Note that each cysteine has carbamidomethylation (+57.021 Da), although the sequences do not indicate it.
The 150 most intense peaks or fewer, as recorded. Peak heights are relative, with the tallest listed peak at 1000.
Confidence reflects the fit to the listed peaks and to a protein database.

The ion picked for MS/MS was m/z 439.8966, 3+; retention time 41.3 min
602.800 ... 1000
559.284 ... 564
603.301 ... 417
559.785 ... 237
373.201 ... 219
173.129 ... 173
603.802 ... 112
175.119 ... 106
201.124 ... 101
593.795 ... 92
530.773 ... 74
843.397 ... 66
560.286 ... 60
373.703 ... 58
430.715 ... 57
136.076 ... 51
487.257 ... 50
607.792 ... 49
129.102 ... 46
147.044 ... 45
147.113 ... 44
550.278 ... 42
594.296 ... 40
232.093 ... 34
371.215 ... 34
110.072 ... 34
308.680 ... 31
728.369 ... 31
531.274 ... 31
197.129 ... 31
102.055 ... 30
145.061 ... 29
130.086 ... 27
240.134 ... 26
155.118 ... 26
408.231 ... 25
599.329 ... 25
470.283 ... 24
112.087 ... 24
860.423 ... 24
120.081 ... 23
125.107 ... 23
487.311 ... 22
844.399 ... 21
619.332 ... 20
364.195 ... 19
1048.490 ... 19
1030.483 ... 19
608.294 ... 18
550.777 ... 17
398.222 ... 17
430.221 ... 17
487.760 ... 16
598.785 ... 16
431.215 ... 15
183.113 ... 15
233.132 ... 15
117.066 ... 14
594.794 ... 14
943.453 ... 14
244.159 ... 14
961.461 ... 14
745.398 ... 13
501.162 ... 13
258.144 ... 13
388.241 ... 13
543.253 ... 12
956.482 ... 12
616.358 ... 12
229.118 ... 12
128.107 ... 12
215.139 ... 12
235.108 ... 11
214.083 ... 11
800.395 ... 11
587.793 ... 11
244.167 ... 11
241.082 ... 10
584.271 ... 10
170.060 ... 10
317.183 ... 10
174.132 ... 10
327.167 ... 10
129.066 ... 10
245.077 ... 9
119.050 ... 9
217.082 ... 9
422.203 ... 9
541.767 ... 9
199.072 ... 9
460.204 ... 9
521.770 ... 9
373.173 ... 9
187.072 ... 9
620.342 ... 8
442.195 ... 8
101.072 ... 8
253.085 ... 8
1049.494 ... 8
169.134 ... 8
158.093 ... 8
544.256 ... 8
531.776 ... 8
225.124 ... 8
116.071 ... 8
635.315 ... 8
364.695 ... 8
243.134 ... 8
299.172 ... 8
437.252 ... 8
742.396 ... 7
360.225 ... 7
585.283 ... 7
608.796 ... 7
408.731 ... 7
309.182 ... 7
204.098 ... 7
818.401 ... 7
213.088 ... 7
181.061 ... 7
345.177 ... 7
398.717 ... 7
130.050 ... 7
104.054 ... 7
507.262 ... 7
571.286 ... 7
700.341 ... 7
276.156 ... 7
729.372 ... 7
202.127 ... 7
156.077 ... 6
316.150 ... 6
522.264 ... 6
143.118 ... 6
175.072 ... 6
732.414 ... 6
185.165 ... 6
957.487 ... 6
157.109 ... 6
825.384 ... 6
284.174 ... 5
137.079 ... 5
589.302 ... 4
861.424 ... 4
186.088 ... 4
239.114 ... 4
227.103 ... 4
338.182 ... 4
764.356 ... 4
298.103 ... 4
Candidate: LSGSLDEEVGRR [firm]
Modifications: none; Precursor mass error: -0.4 ppm; Backbone bonds with an ion: 10 of 11; Protein: Envoplakin (EVPL, Q92817); Location: 1391-1402; Taxon: Homo sapiens; Observed mass: 1316.668 Da
Identified fragments: {"102.055": "imm E", "112.087": "imm R-NH3", "117.066": "int(SG-CO)", "145.061": "int(SG)", "157.109": "y1-H2O", "158.093": "y1-NH3", "173.129": "a2", "174.132": "a2 isotope", "175.119": "y1", "183.113": "b2-H2O", "201.124": "b2", "202.127": "b2 isotope", "214.083": "int(SGS-H2O)", "217.082": "int(DE-CO)", "229.118": "int(LD)", "232.093": "int(SGS)", "240.134": "b3-H2O", "244.159": "y4 2+", "245.077": "int(DE)", "258.144": "b3", "308.680": "y5 2+", "309.182": "y5 2+ isotope", "316.150": "int(SLD)", "317.183": "a4", "327.167": "b4-H2O", "345.177": "b4", "364.195": "y6-H2O 2+", "364.695": "y6-H2O 2+ isotope", "371.215": "y3-NH3", "373.173": "int(GSLD)", "373.201": "y6 2+", "373.703": "y6 2+ isotope", "388.241": "y3", "422.203": "y7-NH3 2+", "430.715": "y7 2+", "431.215": "y7 2+ isotope", "470.283": "y4-NH3", "487.257": "y8 2+", "487.311": "y4", "487.760": "y8 2+ isotope", "521.770": "y9-H2O 2+", "522.264": "y9-NH3 2+", "530.773": "y9 2+", "531.274": "y9 2+ isotope", "531.776": "y9 2+ 2nd isotope", "550.278": "y10-H2O 2+", "550.777": "y10-H2O 2+ isotope", "559.284": "y10 2+", "559.785": "y10 2+ isotope", "560.286": "y10 2+ 2nd isotope", "593.795": "y11-H2O 2+", "594.296": "y11-H2O 2+ isotope", "594.794": "y11-H2O 2+ 2nd isotope", "599.329": "y5-NH3", "602.800": "y11 2+", "603.301": "y11 2+ isotope", "603.802": "y11 2+ 2nd isotope", "616.358": "y5", "728.369": "y6-NH3", "729.372": "y6-NH3 isotope", "745.398": "y6", "843.397": "y7-NH3", "844.399": "y7-NH3 isotope", "860.423": "y7", "861.424": "y7 isotope", "956.482": "y8-NH3", "957.487": "y8-NH3 isotope"}

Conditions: Sample organism: Homo sapiens. The sample: material: saliva; clinical group: healthy; fraction: 6. Peptides were produced with trypsin as the protease. Frag. method: HCD.